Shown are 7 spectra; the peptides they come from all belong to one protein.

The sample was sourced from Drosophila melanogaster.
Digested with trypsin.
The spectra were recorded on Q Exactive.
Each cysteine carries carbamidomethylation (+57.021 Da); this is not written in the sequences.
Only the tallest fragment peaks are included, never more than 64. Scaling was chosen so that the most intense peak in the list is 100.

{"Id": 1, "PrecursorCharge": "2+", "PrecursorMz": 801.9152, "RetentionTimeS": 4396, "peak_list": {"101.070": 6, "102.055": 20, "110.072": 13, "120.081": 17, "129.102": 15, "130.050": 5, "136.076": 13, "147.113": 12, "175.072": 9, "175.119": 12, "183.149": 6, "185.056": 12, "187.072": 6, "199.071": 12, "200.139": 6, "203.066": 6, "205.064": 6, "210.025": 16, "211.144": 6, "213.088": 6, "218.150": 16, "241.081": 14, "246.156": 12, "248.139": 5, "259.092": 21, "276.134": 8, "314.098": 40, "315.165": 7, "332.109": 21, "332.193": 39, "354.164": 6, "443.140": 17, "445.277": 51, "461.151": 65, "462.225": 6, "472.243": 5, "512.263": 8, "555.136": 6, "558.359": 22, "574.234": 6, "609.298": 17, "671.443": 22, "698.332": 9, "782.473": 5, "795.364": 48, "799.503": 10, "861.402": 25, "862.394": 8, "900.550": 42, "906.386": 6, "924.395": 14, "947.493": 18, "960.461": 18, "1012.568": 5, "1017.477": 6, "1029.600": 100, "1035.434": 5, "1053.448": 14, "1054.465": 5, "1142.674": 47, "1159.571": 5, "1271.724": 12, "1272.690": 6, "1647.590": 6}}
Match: DSEEIETQLLLNAK, probability 0.99
Peaks accounted for:
101.07	imm(Q)
102.06	imm(E)
129.10	y1-H2O
147.11	y1
175.07	a2
185.06	b2-H2O
200.14	y2-H2O
203.07	b2
218.15	y2
241.08	internal EE-H2O
259.09	internal EE
314.10	b3-H2O
315.17	y3-NH3
332.11	b3
332.19	y3
443.14	b4-H2O
445.28	y4
461.15	b4
472.24	internal IETQ
558.36	y5
574.23	b5
671.44	y6
782.47	y7-NH3
799.50	y7
900.55	y8
1012.57	y9-NH3
1029.60	y9
1142.67	y10
1271.72	y11

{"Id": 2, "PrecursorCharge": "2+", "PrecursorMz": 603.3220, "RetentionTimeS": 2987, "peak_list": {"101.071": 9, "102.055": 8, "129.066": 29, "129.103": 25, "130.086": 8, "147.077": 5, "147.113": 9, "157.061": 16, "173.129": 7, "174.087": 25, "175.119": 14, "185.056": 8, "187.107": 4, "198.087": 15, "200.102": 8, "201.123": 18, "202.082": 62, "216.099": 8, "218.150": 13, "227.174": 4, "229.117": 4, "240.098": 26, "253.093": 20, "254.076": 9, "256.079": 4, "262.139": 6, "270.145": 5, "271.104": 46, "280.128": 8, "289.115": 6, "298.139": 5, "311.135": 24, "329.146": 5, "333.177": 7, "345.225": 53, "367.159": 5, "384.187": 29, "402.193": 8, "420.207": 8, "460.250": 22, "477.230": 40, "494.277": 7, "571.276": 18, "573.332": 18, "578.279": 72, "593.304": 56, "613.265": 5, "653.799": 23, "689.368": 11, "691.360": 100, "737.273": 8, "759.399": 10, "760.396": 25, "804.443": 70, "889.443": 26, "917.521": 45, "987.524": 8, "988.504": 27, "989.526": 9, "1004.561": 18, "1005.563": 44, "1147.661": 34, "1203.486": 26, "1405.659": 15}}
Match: NSSLLLTGSADK, probability 0.99
Peaks accounted for:
129.10	y1-H2O
130.09	y1-NH3
147.11	y1
173.13	internal SL-CO
174.09	a2
185.06	b2-NH3
198.09	internal GSA-H2O
201.12	internal SL
202.08	b2
216.10	internal GSA
227.17	internal LL
262.14	y2
271.10	b3-H2O
289.12	b3
333.18	y3
384.19	b4-H2O
420.21	y4
477.23	y5
578.28	y6
691.36	y7
804.44	y8
917.52	y9
1004.56	y10

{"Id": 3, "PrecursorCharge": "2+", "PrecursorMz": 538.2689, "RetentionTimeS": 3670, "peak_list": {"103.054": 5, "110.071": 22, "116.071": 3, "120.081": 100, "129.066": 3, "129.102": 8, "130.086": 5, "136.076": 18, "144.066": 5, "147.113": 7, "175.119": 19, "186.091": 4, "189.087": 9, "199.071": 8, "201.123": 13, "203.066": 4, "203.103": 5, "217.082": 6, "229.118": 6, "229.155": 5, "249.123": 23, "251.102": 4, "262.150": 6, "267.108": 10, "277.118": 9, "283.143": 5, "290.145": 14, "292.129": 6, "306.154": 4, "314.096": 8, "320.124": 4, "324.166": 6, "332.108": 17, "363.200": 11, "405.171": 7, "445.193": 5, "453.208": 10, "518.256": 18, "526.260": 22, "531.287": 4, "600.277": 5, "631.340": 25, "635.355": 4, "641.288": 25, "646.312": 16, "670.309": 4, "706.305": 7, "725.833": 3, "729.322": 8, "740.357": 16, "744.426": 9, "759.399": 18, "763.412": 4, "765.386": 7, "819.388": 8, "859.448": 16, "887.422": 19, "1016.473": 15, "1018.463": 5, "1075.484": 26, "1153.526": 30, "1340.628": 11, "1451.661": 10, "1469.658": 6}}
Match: DTDLLLDDR, probability 0.99
Peaks accounted for:
175.12	y1
189.09	a2
199.07	b2-H2O
217.08	b2
290.15	y2
314.10	b3-H2O
332.11	b3
405.17	y3
445.19	b4
518.26	y4
631.34	y5
744.43	y6
859.45	y7
Likely interfering peptide: FESVHEFVDYTSR (3+), giving y2 262.15, b2 277.12, y3 363.20, y4 526.26, b5 600.28, y5 641.29, b6 729.32, y6 740.36, y7 887.42, y8 1016.47, y9 1153.53

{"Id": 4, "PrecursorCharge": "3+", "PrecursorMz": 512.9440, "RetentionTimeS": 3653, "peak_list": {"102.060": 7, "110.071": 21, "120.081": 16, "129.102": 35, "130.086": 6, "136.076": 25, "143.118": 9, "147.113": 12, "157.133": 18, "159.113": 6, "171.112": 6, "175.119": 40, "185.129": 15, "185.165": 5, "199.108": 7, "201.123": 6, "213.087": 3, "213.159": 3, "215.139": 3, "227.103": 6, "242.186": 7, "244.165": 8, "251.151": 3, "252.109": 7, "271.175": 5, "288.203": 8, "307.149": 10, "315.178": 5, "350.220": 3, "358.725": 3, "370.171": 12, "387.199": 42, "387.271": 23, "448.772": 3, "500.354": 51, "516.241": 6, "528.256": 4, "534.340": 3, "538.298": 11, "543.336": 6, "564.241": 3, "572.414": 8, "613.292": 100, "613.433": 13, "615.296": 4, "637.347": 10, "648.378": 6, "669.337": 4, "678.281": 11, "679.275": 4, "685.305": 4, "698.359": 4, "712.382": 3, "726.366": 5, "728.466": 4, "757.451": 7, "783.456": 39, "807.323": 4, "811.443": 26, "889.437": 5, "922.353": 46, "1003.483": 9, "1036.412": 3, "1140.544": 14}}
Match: LAVIHNYLPEPDR, probability 0.99
Peaks accounted for:
110.07	imm(H)
136.08	imm(Y)
143.12	internal AV-CO
157.13	a2
171.11	internal AV
175.12	y1
185.13	b2
185.17	internal VI-CO
199.11	internal PE-CO
213.09	internal PD
213.16	internal VI
227.10	internal PE
251.15	internal IH
252.11	internal HN
307.15	y5^2+
350.22	internal VIH
370.17	y3-NH3
387.20	y3
516.24	y4
528.26	internal IHNY
534.34	b5
613.29	y5
648.38	b6
783.46	a7
811.44	b7
889.44	y7
1003.48	y8
1140.54	y9
Likely interfering peptide: YRDENEDILVLR (3+), giving y2 288.20, y3 387.27, y4 500.35, b4 564.24, b5 678.28, y6 728.47, b6 807.32, b7 922.35

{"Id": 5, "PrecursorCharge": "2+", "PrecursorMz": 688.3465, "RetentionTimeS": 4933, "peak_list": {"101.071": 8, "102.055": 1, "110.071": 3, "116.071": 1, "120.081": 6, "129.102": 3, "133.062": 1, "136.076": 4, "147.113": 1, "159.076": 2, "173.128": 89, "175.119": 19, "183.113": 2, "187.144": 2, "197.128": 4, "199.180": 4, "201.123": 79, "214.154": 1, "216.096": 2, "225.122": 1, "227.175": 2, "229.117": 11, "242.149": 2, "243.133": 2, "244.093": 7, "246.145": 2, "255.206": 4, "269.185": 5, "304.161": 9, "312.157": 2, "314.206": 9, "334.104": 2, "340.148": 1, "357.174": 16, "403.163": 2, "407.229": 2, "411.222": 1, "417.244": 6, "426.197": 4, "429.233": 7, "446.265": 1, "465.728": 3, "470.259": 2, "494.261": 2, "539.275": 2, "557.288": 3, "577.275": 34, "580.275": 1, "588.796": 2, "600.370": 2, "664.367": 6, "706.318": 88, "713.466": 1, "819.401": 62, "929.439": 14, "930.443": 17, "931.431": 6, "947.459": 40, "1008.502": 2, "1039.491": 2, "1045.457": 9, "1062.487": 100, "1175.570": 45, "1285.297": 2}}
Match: SLLDQIECLER, probability 0.99
Peaks accounted for:
101.07	imm(Q)
102.06	imm(E)
173.13	a2
175.12	y1
183.11	b2-H2O
199.18	internal LL-CO
201.12	b2
214.15	internal QI-CO
216.10	internal DQ-CO
225.12	internal IE-H2O
227.18	internal LL
229.12	internal LD
242.15	internal QI
243.13	internal IE
244.09	internal DQ
304.16	y2
314.21	b3
357.17	internal LDQ
403.16	internal IEC
411.22	b4-H2O
417.24	y3
429.23	b4
470.26	internal LLDQ
557.29	b5
577.28	y4
706.32	y5
819.40	y6
947.46	y7
1045.46	y8-NH3
1062.49	y8
1175.57	y9
Likely interfering peptide: DAM[Oxidation]VEVHGVLNTIAVSLM[Oxidation]K (3+), giving y1 147.11, b3 334.10, y3 407.23, y4 494.26, y6 664.37

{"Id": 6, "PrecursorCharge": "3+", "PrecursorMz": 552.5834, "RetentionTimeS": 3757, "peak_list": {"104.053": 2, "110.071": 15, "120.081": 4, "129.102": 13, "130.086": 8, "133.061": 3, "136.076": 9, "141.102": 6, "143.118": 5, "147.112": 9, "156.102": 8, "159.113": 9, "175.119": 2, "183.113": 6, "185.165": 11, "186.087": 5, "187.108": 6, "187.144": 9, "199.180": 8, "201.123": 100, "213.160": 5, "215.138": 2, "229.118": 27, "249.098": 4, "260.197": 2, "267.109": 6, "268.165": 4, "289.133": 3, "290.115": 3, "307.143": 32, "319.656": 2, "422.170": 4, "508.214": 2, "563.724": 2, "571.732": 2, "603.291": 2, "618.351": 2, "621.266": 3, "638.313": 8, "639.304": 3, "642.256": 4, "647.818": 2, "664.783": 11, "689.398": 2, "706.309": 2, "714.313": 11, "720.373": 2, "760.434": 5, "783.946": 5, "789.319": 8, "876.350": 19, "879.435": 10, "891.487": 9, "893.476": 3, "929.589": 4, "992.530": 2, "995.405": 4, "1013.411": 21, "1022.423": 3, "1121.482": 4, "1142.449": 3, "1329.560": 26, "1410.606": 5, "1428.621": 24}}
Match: DIVSVEHSFGYDCK, probability 0.99
Peaks accounted for:
110.07	imm(H)
120.08	imm(F)
129.10	y1-H2O
130.09	y1-NH3
136.08	imm(Y)
147.11	y1
159.11	internal VS-CO
185.17	internal IV-CO
187.11	internal VS
201.12	a2
213.16	internal IV
229.12	b2
249.10	internal EH-H2O
267.11	internal EH
289.13	y2-H2O
290.12	y2-NH3
307.14	y2
422.17	y3
571.73	y9^2+
621.27	y10^2+
642.26	y5
664.78	y11^2+
714.31	y12^2+
789.32	y6
876.35	y7
995.41	y8-H2O
1013.41	y8
1142.45	y9
1410.61	y12-NH3

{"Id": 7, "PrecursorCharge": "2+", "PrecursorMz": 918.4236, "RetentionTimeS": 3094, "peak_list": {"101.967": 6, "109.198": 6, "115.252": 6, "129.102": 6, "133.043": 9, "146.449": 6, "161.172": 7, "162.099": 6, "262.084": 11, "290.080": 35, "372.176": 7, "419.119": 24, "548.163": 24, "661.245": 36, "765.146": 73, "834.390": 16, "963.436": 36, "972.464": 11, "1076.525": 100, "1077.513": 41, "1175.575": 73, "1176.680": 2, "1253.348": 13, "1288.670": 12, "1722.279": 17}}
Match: CEEELVLETQNNTEK, probability 0.99
Peaks accounted for:
129.10	y1-H2O
133.04	a1
262.08	a2
290.08	b2
372.18	internal EEL
419.12	b3
548.16	b4
661.25	b5
834.39	y7
963.44	y8
1076.53	y9
1175.58	y10
1288.67	y11

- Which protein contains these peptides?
  AT05261p (CG31652, Q58CJ1).